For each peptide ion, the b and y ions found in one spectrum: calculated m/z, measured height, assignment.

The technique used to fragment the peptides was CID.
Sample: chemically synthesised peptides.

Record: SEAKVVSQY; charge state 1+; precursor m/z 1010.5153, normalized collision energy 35
  397.172:20 <y3>
  416.214:140 <b4>
  496.240:20 <y4>
  515.282:570 <b5>
  595.309:70 <y5>
  614.351:1000 <b6>
  701.383:340 <b7>
  723.404:170 <y6>
  794.441:580 <y7>
  829.441:840 <b8>

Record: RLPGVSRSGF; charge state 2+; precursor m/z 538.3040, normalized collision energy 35
  166.086:60 <y1>
  223.108:60 <y2>
  270.192:170 <b2>
  310.140:40 <y3>
  355.185:10 <y7²⁺>
  383.738:380 <b7²⁺>
  403.711:250 <y8²⁺>
  424.267:80 <b4>
  427.254:110 <b8²⁺>
  455.764:320 <b9²⁺>
  460.253:50 <y9²⁺>
  466.241:60 <y4>
  523.335:300 <b5>
  553.273:50 <y5>
  610.367:130 <b6>
  652.341:40 <y6>
  709.363:130 <y7>
  806.416:1000 <y8>
  919.500:380 <y9>

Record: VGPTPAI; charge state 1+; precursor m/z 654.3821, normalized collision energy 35
  203.139:20 <y2>
  300.192:1000 <y3>
  355.198:140 <b4>
  401.239:30 <y4>
  452.250:50 <b5>
  498.292:450 <y5>
  523.287:360 <b6>
  555.314:110 <y6>

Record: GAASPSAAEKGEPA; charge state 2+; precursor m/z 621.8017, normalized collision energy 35
  187.108:200 <y2>
  287.135:90 <b4>
  384.188:10 <b5>
  435.719:10 <b10²⁺>
  471.220:20 <b6>
  478.738:190 <y10²⁺>
  501.267:30 <y5>
  522.254:140 <y11²⁺>
  528.751:70 <b12²⁺>
  542.257:70 <b7>
  557.772:100 <y12²⁺>
  577.278:180 <b13²⁺>
  593.291:40 <y13²⁺>
  613.294:180 <b8>
  630.309:50 <y6>
  701.346:80 <y7>
  742.337:20 <b9>
  772.384:40 <y8>
  859.416:30 <y9>
  870.432:20 <b10>
  927.453:20 <b11>
  956.468:430 <y10>
  1043.500:30 <y11>
  1056.496:1000 <b12>

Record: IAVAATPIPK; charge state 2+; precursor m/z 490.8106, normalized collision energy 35
  147.113:10 <y1>
  185.128:330 <b2>
  244.166:240 <y2>
  284.197:310 <b3>
  355.234:270 <b4>
  357.250:20 <y3>
  398.750:920 <y8²⁺>
  426.271:350 <b5>
  434.269:90 <y9²⁺>
  454.302:240 <y4>
  527.319:100 <b6>
  555.350:380 <y5>
  624.372:20 <b7>
  626.387:660 <y6>
  697.424:1000 <y7>
  737.456:370 <b8>
  796.493:930 <y8>
  834.508:40 <b9>
  867.530:70 <y9>

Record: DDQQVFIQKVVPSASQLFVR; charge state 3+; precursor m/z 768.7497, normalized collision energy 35
  274.187:10 <y2>
  421.256:40 <y3>
  487.178:10 <b4>
  502.780:310 <y9²⁺>
  534.340:40 <y4>
  551.780:30 <b9²⁺>
  552.314:140 <y10²⁺>
  586.247:80 <b5>
  601.848:420 <y11²⁺>
  650.848:740 <b11²⁺>
  662.398:20 <y5>
  665.896:20 <y12²⁺>
  699.375:20 <b12²⁺>
  729.925:20 <y13²⁺>
  733.315:40 <b6>
  742.891:20 <b13²⁺>
  749.430:80 <y6>
  786.467:30 <y14²⁺>
  820.468:40 <y7>
  821.925:30 <b15²⁺>
  846.399:20 <b7>
  860.001:90 <y15²⁺>
  907.500:40 <y8>
  909.535:20 <y16²⁺>
  942.497:80 <b17²⁺>
  973.565:10 <y17²⁺>
  974.458:30 <b8>
  1004.552:1000 <y9>
  1016.031:80 <b18²⁺>
  1065.565:100 <b19²⁺>
  1102.553:20 <b9>
  1103.621:80 <y10>
  1201.621:60 <b10>
  1202.689:40 <y11>
  1300.690:170 <b11>

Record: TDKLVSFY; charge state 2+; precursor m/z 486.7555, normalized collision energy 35
  182.081:500 <y1>
  217.082:50 <b2>
  329.150:350 <y2>
  345.177:30 <b3>
  378.718:20 <y6²⁺>
  396.219:140 <b7²⁺>
  416.182:400 <y3>
  458.261:80 <b4>
  515.250:40 <y4>
  557.329:700 <b5>
  628.334:30 <y5>
  644.361:330 <b6>
  756.429:160 <y6>
  791.430:1000 <b7>
  871.456:10 <y7>

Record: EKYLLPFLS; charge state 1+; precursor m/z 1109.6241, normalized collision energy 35
  421.208:30 <b3>
  463.255:210 <y4>
  534.292:50 <b4>
  576.339:120 <y5>
  647.376:570 <b5>
  689.423:30 <y6>
  744.429:30 <b6>
  852.487:50 <y7>
  891.497:130 <b7>
  980.582:30 <y8>
  1004.582:1000 <b8>

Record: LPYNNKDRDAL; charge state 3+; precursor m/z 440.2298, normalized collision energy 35
  211.144:20 <b2>
  473.241:20 <y8²⁺>
  554.773:200 <y9²⁺>
  558.775:20 <b9²⁺>
  589.294:10 <y5>
  594.294:40 <b10²⁺>
  603.299:1000 <y10²⁺>

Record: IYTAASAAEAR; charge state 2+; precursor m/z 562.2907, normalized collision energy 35
  175.119:30 <y1>
  246.156:110 <y2>
  277.155:290 <b2>
  375.199:160 <y3>
  378.202:140 <b3>
  424.217:60 <y9²⁺>
  446.236:320 <y4>
  449.239:80 <b4>
  505.749:50 <y10²⁺>
  517.273:240 <y5>
  520.277:230 <b5>
  604.305:550 <y6>
  607.309:90 <b6>
  675.342:420 <y7>
  678.346:160 <b7>
  746.379:260 <y8>
  749.383:90 <b8>
  847.427:1000 <y9>
  878.425:70 <b9>
  949.463:30 <b10>
  1010.490:20 <y10>

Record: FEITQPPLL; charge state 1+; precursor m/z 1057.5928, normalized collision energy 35
  342.239:30 <y3>
  439.292:1000 <y4>
  567.350:20 <y5>
  619.309:30 <b5>
  668.398:20 <y6>
  716.361:30 <b6>
  781.482:10 <y7>
  926.498:150 <b8>

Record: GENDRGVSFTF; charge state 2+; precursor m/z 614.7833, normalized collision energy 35
  267.134:470 <y2>
  414.202:110 <y3>
  416.141:30 <b4>
  464.730:30 <y8²⁺>
  481.720:80 <b9²⁺>
  501.234:300 <y4>
  521.751:90 <y9²⁺>
  532.244:970 <b10²⁺>
  572.242:70 <b5>
  586.273:40 <y10²⁺>
  600.303:10 <y5>
  629.264:30 <b6>
  657.324:30 <y6>
  728.332:1000 <b7>
  813.425:30 <y7>
  815.364:320 <b8>
  928.452:30 <y8>
  962.433:670 <b9>
  1042.495:30 <y9>
  1063.480:170 <b10>